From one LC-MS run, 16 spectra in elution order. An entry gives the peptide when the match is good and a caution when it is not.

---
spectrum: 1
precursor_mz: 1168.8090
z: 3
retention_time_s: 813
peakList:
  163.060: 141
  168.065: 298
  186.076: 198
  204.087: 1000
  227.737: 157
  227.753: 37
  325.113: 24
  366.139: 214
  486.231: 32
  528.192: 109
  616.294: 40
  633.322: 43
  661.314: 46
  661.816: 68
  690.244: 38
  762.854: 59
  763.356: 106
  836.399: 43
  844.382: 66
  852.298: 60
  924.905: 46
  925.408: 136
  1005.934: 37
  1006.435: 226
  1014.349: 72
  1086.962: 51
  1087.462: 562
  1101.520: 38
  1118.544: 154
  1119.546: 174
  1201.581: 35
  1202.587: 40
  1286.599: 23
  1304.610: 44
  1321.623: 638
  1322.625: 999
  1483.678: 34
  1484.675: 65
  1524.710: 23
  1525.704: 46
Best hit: no peptide assigned
Observed mass: 3503.405 Da

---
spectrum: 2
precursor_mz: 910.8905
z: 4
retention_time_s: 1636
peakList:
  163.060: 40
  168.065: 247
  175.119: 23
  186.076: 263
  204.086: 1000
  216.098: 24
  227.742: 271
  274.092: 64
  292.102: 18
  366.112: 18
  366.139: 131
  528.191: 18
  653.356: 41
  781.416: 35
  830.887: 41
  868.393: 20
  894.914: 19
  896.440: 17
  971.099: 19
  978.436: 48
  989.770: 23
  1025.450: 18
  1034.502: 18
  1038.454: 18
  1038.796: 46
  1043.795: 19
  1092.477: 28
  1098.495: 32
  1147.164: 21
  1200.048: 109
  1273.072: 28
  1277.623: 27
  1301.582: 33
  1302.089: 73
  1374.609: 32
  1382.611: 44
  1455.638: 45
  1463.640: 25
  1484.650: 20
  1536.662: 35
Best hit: SQTNLTNC[Carbamidomethyl]PFHDQPHLMR carrying about 1445 Da of N-glycan of unsettled composition (90%)
Observed mass: 3639.533 Da
Identified fragments: 204.086 oxonium HexNAc, 186.076 oxonium HexNAc-H2O, 168.065 oxonium HexNAc-2H2O, 366.139 oxonium HexHexNAc, 1200.048 Y1(2+), 1302.089 Y2(2+)+i, 1382.611 Y3(2+), 653.356 y5, 781.416 y6, 1301.582 Y2(2+), 1374.609 Y2+Fuc(2+), 1273.072 Y1+Fuc(2+), 1277.623 y10, 1463.640 Y4(2+), 216.098 b2, 175.119 y1, 528.191 oxonium Hex2HexNAc, 896.440 y7

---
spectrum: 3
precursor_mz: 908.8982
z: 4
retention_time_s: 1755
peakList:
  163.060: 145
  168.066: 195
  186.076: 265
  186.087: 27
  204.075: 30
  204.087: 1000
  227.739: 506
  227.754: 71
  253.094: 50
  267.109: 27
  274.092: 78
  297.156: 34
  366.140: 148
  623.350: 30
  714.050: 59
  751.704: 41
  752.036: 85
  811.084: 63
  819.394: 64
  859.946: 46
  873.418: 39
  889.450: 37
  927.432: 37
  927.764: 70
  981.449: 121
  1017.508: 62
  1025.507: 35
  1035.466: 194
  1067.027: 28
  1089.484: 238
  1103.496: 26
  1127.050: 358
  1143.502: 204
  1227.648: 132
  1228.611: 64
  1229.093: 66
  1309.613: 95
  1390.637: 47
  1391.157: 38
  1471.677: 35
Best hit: HENNTNLPIQHEFSLTR carrying about 1582 Da of N-glycan of unsettled composition, taking the precursor as the M+1 isotope peak (90%)
Observed mass: 3631.564 Da
Identified fragments: 204.087 oxonium HexNAc, 1127.050 Y1(2+), 186.076 oxonium HexNAc-H2O, 168.066 oxonium HexNAc-2H2O, 366.140 oxonium HexHexNAc, 1227.648 y10, 981.449 Y5(3+), 1309.613 Y3(2+), 752.036 Y1(3+)+i, 927.764 Y4(3+)+i, 819.394 Y2(3+), 1017.508 y8, 1390.637 Y4(2+), 751.704 Y1(3+), 873.418 Y3(3+), 889.450 y7, 927.432 Y4(3+), 1471.677 Y5(2+), 1025.507 Y0(2+), 297.156 y7(3+), 623.350 y5, 267.109 b2

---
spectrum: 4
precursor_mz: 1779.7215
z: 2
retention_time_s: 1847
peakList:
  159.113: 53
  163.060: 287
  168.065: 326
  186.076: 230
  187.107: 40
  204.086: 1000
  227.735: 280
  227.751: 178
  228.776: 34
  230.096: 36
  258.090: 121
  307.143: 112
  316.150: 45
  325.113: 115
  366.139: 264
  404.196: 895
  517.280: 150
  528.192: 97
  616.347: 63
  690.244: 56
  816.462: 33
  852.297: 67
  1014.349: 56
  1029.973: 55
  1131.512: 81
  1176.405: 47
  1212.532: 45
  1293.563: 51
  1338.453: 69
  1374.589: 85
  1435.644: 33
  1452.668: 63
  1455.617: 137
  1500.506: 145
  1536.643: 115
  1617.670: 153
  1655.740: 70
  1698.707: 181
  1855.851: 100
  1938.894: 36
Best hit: SVEFTSC[Carbamidomethyl]N[Glycan:HexNAc2Hex8]DTVVIPC[Carbamidomethyl]K (90%)
Theoretical neutral mass: 3557.4305 Da
Error: -0.6 ppm
Observed mass: 3557.428 Da
Stretches of unproven order: S1-V2, F4-D9, T10-V11, C15-K16
Identified fragments: 204.086 oxonium HexNAc, 404.196 y3, 168.065 oxonium HexNAc-2H2O, 366.139 oxonium HexHexNAc, 186.076 oxonium HexNAc-H2O, 517.280 y4, 258.090 PC[Carbamidomethyl] internal, 307.143 y2, 1855.851 Y0, 528.192 oxonium Hex2HexNAc, 1374.589 Y5(2+), 1131.512 Y2(2+), 616.347 y5, 1452.668 b13, 1029.973 Y1(2+), 159.113 a2, 1293.563 Y4(2+), 1212.532 Y3(2+), 316.150 b3, 187.107 b2, 230.096 PC[Carbamidomethyl]-CO internal, 1435.644 b13-NH3, 816.462 y7

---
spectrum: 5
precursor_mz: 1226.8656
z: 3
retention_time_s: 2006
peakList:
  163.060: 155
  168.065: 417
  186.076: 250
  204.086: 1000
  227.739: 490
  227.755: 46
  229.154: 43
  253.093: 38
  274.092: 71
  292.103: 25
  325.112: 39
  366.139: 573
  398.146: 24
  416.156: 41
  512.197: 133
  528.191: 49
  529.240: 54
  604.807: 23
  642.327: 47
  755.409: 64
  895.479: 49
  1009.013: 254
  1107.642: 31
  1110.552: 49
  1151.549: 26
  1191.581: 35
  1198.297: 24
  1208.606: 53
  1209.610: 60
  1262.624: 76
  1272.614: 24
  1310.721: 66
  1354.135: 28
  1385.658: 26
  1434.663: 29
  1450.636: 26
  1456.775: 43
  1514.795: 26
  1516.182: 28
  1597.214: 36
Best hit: HDYILLPEGALTNTTR with an N-glycan of about 1865 Da, composition not settled (90%)
Observed mass: 3677.575 Da
Identified fragments: 204.086 oxonium HexNAc, 366.139 oxonium HexHexNAc, 168.065 oxonium HexNAc-2H2O, 1009.013 Y1(2+), 186.076 oxonium HexNAc-H2O, 755.409 b6, 529.240 b4, 1110.552 Y2(2+), 528.191 oxonium Hex2HexNAc, 642.327 b5, 416.156 b3, 253.093 b2, 1191.581 Y3(2+), 1272.614 Y4(2+), 398.146 b3-H2O

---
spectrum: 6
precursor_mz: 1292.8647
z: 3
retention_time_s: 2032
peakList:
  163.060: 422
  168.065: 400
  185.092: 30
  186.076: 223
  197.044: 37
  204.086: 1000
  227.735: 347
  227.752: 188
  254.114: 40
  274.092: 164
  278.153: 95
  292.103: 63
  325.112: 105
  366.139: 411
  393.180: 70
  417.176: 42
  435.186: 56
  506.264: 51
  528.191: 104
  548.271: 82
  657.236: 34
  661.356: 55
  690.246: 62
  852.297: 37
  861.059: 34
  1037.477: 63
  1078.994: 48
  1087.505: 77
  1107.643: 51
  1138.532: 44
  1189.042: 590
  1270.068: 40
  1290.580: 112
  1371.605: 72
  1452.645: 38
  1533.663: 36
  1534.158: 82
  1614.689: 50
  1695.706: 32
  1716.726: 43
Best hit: SPSYIIC[Carbamidomethyl]NTTSSEEVLDMK with an N-glycan of about 1703 Da, composition not settled (90%)
Observed mass: 3875.572 Da
Identified fragments: 204.086 oxonium HexNAc, 1189.042 Y1(2+), 366.139 oxonium HexHexNAc, 168.065 oxonium HexNAc-2H2O, 186.076 oxonium HexNAc-H2O, 1290.580 Y2(2+), 528.191 oxonium Hex2HexNAc, 278.153 y2, 1534.158 Y5(2+)+i, 548.271 b5, 1087.505 Y0(2+), 1371.605 Y3(2+), 393.180 y3, 1037.477 y9, 435.186 b4, 661.356 b6, 506.264 y4, 1138.532 y10, 417.176 b4-H2O, 254.114 b3-H2O, 1452.645 Y4(2+), 1533.663 Y5(2+), 185.092 b2

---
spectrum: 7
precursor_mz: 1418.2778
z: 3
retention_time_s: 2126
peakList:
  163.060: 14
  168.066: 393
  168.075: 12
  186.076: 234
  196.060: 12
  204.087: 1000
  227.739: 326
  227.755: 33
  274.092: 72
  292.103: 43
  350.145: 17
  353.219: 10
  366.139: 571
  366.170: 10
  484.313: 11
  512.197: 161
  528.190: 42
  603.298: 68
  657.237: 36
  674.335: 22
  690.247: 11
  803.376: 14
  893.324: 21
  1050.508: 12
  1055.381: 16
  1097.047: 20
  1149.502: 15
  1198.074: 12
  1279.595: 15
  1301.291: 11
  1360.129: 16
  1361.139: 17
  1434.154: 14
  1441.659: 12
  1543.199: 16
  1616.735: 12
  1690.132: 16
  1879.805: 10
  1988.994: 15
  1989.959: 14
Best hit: AVISLLN[Glycan:HexNAc5Hex5Fuc1NeuAc1]ETMNEAPEETK at M+1 (90%)
Theoretical neutral mass: 4250.7915 Da
Observed mass: 4251.812 Da (M+1 peak)
Stretches of unproven order: A1-L5, L6-E8, T9-N11, P14-K18
Identified fragments: 204.087 oxonium HexNAc, 366.139 oxonium HexHexNAc, 168.066 oxonium HexNAc-2H2O, 186.076 oxonium HexNAc-H2O, 512.197 oxonium HexHexNAcFuc, 274.092 oxonium NeuAc-H2O, 603.298 y5, 292.103 oxonium NeuAc, 528.190 oxonium Hex2HexNAc, 657.237 oxonium HexHexNAcNeuAc, 674.335 y6, 1360.129 Y4(2+), 1988.994 Y0, 1149.502 y10, 803.376 y7, 1198.074 Y2(2+), 484.313 b5, 353.219 b4-H2O

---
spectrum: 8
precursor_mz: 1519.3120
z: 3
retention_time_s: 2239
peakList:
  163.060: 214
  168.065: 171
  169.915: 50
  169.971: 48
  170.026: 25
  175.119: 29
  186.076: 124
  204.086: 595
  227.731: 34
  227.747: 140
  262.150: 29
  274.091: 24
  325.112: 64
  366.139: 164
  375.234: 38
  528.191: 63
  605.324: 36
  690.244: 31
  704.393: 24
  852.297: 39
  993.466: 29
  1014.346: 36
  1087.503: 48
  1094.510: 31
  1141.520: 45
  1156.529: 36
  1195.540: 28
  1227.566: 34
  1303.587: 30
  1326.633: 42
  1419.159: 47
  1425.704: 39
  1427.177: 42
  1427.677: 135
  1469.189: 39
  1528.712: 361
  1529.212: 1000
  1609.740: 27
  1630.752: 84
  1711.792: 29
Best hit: GIASLTMDTHEAVVGN[Glycan:HexNAc2Hex8]YTC[Carbamidomethyl]EVTELSR (90%)
Theoretical neutral mass: 4554.9134 Da
Error: +0.2 ppm
Observed mass: 4554.914 Da
Stretches of unproven order: G1-E11, G15-Y17, C19-E20, T22-E23
Identified fragments: 1529.212 Y1(2+)+i, 204.086 oxonium HexNAc, 1528.712 Y1(2+), 168.065 oxonium HexNAc-2H2O, 366.139 oxonium HexHexNAc, 1427.677 Y0(2+)+i, 186.076 oxonium HexNAc-H2O, 528.191 oxonium Hex2HexNAc, 1427.177 Y0(2+), 1326.633 b13, 1425.704 b14, 375.234 y3, 605.324 y5, 1156.529 b11, 1227.566 b12, 1094.510 y9, 175.119 y1, 993.466 y8, 262.150 y2, 1609.740 y14-NH3, 704.393 y6

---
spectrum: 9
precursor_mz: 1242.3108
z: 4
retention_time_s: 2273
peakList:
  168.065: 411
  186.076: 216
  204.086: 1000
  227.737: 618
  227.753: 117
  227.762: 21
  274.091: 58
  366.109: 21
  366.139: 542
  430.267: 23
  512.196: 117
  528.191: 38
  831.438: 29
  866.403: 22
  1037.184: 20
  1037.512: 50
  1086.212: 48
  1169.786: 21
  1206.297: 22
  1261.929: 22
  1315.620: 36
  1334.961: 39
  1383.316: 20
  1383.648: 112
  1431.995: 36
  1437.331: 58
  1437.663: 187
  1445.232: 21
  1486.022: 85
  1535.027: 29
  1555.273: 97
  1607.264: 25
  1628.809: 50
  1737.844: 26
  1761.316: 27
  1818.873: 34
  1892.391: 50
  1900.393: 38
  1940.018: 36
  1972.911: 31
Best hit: unknown
Observed mass: 4965.214 Da

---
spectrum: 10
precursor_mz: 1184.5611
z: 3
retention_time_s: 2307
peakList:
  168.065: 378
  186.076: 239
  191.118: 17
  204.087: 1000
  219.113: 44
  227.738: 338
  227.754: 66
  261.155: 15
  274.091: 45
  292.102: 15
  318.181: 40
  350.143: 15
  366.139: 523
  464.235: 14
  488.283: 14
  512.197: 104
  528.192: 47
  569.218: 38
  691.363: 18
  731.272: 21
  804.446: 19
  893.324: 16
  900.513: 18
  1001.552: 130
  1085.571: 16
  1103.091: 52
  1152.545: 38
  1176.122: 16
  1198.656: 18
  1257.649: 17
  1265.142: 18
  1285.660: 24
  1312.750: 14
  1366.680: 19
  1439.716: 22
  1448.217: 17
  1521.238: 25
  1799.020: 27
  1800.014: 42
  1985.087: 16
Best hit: FAVLANNNLQILNINK, glycosylated (about 1753 Da of glycan, composition uncertain) (90%)
Observed mass: 3550.661 Da
Identified fragments: 204.087 oxonium HexNAc, 366.139 oxonium HexHexNAc, 168.065 oxonium HexNAc-2H2O, 186.076 oxonium HexNAc-H2O, 1001.552 Y1(2+), 512.197 oxonium HexHexNAcFuc, 1103.091 Y2(2+), 528.192 oxonium Hex2HexNAc, 219.113 b2, 1800.014 Y0+i, 318.181 b3, 1799.020 Y0, 1198.656 b11, 1265.142 Y4(2+), 191.118 a2, 1176.122 Y2+Fuc(2+), 1085.571 b10, 261.155 y2, 488.283 y4

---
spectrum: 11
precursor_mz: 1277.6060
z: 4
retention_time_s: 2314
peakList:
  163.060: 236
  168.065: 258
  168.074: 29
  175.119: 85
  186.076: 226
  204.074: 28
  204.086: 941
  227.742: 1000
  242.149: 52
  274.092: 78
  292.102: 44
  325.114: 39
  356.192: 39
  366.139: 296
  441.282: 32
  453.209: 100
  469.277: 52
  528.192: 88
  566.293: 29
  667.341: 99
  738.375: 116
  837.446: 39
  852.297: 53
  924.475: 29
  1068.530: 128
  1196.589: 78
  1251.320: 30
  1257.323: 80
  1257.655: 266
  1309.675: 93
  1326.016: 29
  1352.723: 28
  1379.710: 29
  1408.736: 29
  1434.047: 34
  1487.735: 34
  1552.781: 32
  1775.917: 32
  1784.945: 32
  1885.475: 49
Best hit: no confident match
Observed mass: 5106.395 Da

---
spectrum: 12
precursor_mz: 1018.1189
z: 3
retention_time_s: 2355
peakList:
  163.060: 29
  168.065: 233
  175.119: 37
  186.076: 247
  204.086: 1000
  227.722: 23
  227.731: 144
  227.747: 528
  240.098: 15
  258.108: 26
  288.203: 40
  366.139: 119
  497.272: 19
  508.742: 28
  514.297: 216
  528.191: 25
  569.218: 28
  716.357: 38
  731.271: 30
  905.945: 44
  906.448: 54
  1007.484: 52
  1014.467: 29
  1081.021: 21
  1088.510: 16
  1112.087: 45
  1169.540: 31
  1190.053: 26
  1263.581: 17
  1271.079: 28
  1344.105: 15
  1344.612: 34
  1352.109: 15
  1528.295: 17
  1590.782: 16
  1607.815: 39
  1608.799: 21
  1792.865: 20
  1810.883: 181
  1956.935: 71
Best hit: EQLFFN[Glycan:HexNAc4Hex3Fuc1]LSDPELR (90%)
Theoretical neutral mass: 3051.3330 Da
Error: +0.6 ppm
Observed mass: 3051.335 Da
Stretches of unproven order: E1-Q2, L3-L7, S8-D9, P10-E11
Identified fragments: 204.086 oxonium HexNAc, 186.076 oxonium HexNAc-H2O, 168.065 oxonium HexNAc-2H2O, 514.297 y4, 1810.883 Y1, 366.139 oxonium HexHexNAc, 1956.935 Y1+Fuc, 906.448 Y1(2+)+i, 1007.484 Y2(2+), 905.945 Y1(2+), 288.203 y2, 1607.815 Y0, 716.357 y6, 175.119 y1, 1169.540 Y4(2+), 258.108 b2, 528.191 oxonium Hex2HexNAc, 497.272 y4-NH3, 1088.510 Y3(2+), 240.098 b2-H2O

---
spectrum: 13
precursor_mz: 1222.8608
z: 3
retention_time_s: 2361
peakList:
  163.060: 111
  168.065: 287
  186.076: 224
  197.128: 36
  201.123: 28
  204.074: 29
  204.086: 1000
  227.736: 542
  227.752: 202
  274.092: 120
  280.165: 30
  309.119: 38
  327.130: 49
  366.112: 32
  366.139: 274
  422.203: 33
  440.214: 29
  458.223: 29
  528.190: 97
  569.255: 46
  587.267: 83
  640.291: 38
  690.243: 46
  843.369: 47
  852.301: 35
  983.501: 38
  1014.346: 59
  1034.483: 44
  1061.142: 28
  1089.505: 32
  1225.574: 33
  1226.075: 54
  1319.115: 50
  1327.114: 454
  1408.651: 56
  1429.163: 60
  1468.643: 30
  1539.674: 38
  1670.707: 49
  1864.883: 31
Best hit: not identified
Observed mass: 3665.561 Da

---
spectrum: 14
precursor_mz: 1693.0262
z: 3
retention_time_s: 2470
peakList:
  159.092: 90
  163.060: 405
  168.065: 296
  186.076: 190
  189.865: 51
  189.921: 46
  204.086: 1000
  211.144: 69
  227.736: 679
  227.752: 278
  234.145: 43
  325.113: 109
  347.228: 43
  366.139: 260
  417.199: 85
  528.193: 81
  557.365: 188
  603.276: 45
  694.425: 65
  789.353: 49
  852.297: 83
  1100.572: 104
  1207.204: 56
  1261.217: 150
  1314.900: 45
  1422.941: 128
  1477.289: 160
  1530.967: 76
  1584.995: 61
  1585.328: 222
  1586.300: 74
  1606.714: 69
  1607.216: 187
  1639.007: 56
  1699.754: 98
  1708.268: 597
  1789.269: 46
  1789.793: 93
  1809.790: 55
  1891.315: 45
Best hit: TSLDWWTTDTC[Carbamidomethyl]NMIN[Glycan:HexNAc2Hex9]GTDGDSFHPLISK (90%)
Theoretical neutral mass: 5076.0568 Da
Error: -0.0 ppm
Observed mass: 5076.057 Da
Stretches of unproven order: T1-D4, T7-D18, G19-F22, P24-L25, S27-K28
Identified fragments: 204.086 oxonium HexNAc, 1708.268 Y1(2+), 168.065 oxonium HexNAc-2H2O, 366.139 oxonium HexHexNAc, 186.076 oxonium HexNAc-H2O, 557.365 y5, 1607.216 Y0(2+)+i, 1100.572 y10, 159.092 immonium W, 417.199 b4, 528.193 oxonium Hex2HexNAc, 1606.714 Y0(2+), 211.144 PL internal, 694.425 y6, 1809.790 Y2(2+), 789.353 b6, 603.276 b5, 1314.900 Y4(3+), 347.228 y3, 234.145 y2

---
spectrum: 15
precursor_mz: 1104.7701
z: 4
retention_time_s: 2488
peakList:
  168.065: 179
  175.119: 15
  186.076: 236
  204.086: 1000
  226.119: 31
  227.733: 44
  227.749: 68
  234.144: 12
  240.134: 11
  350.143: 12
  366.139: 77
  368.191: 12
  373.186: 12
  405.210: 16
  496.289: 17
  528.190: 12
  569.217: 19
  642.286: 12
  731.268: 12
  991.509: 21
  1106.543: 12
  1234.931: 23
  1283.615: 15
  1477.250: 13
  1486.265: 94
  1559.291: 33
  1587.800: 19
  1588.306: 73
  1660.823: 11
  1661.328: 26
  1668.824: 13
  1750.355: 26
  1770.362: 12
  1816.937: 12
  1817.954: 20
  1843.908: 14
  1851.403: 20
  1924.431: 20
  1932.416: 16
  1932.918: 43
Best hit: no reliable match
Observed mass: 4415.051 Da

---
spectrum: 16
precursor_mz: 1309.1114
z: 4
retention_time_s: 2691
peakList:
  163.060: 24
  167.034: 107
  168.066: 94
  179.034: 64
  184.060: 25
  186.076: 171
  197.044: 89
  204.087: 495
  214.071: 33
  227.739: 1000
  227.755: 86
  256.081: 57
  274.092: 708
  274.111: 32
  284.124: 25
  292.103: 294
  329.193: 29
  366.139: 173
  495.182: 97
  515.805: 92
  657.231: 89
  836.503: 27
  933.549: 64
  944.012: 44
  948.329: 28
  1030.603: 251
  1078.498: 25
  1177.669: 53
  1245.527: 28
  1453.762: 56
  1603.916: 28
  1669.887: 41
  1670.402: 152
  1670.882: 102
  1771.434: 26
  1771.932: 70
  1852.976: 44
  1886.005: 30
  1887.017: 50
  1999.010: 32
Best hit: unknown
Observed mass: 5232.416 Da

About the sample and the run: Digestion of the proteins employed trypsin. Fragmentation used: HCD.